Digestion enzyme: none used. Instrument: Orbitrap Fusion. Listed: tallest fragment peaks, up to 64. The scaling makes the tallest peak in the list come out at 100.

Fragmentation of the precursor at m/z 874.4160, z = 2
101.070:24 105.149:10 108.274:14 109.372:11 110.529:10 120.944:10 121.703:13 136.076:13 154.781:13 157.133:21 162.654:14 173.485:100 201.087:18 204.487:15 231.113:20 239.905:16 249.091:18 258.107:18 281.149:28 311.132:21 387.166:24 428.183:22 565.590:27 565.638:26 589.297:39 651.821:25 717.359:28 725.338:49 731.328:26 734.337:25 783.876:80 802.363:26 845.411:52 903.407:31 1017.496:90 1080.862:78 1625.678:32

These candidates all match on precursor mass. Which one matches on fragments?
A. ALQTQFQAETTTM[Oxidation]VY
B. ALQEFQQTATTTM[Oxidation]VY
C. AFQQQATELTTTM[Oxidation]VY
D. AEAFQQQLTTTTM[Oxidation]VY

B fits best. The b and y ion matches total 4 for A, 9 for B, 4 for C and 5 for D.

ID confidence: 0.99
Identified fragments:
* 1017.496 = b9+
* 845.411 = b7+
* 589.297 = b5+
* 903.407 = y8+
* 281.149 = y2+
* 717.359 = b6+
* 731.328 = y6+
* 802.363 = y7+
* 101.070 = imm. Q
* 428.183 = y3+
* 157.133 = a2+
* 136.076 = imm. Y